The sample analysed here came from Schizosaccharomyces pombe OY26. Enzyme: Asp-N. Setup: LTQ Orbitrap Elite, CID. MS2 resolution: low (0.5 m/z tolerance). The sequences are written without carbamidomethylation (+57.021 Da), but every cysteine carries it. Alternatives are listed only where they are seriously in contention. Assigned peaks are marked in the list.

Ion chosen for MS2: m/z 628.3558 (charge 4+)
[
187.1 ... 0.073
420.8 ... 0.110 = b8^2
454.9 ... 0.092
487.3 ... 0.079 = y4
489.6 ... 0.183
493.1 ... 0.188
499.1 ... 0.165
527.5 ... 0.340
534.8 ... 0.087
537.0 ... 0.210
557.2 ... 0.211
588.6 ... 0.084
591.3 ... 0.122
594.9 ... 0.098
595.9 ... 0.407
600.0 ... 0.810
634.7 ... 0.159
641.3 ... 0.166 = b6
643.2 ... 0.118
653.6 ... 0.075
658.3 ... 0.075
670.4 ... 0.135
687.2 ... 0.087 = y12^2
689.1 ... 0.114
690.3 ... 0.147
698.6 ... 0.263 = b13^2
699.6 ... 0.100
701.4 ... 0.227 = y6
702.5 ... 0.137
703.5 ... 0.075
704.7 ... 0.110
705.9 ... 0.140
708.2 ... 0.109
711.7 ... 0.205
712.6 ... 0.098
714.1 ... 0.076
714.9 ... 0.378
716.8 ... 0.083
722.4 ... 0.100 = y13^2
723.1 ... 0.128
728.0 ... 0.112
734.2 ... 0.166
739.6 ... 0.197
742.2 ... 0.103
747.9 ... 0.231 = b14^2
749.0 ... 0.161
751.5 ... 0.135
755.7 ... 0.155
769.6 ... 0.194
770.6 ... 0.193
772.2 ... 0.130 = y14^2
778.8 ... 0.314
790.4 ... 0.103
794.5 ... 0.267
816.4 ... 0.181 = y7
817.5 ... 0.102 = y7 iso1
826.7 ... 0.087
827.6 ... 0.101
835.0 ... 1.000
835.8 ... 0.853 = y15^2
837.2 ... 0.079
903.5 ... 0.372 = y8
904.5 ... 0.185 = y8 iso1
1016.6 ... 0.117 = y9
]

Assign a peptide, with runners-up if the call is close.
DLRAGQKAQVAEKVISDTLRAQL (99%)

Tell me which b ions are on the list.
b6, b8, b13 and b14.

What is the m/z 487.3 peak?
The ion y4 gives the peak at m/z 487.3; it corresponds to the last 4 residues (RAQL), charge 1+.

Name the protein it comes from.
Fatty acid synthase subunit alpha (fas2, Q10289), residues 349 to 371.